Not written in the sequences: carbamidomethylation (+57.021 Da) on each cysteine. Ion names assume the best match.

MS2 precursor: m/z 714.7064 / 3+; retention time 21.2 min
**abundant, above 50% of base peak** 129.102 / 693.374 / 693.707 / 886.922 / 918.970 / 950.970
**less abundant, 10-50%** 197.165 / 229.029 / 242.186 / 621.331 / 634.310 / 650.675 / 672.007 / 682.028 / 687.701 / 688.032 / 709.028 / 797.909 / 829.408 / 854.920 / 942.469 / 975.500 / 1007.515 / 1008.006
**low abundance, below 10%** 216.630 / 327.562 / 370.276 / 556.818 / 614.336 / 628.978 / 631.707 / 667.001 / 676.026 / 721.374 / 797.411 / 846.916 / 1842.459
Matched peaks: y_9²⁺ at 621.331, y_11²⁺ +AE at 721.374, y_13²⁺ +SE at 829.408, y_14²⁺ +D at 886.922, y_15²⁺ +K at 950.970, y_16²⁺ +L at 1007.515, y_16³⁺ at 672.007, b_2 +KL at 242.186, y_1-H2O at 129.102, y_13-CH4SO²⁺ at 797.411, y_14-CH4SO²⁺ at 854.920, y_15-CH4SO²⁺ at 918.970, prec-CH4SO³⁺ at 693.374, prec-NH3³⁺ at 709.028, prec-CH4SO³⁺ M+1 at 693.707, y_13-CH4SO²⁺ M+1 at 797.909
Rank 1: KLKDSEAELQRRHEQM(ox)K, fairly high
Modifications: oxidation on M16
Elemental formula: C88H152N30O30S
Precursor mass error: -1.8 ppm
Bonds covered: 6 of 16
Protein: Septin-7 (SEPTIN7, Q16181)
Protein positions: 371-387
Neutral mass: 2141.097 Da
Residues the ladder does not order: S5-E6, A7-E8, L9-K17

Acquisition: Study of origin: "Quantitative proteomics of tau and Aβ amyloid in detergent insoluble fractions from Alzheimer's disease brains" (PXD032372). This one is from Homo sapiens. Sample details: material: frontal cortex; clinical group: Alzheimer's disease. Proteolysis was carried out with Lys-N. Precursors were fragmented using HCD; instrument: Orbitrap Eclipse.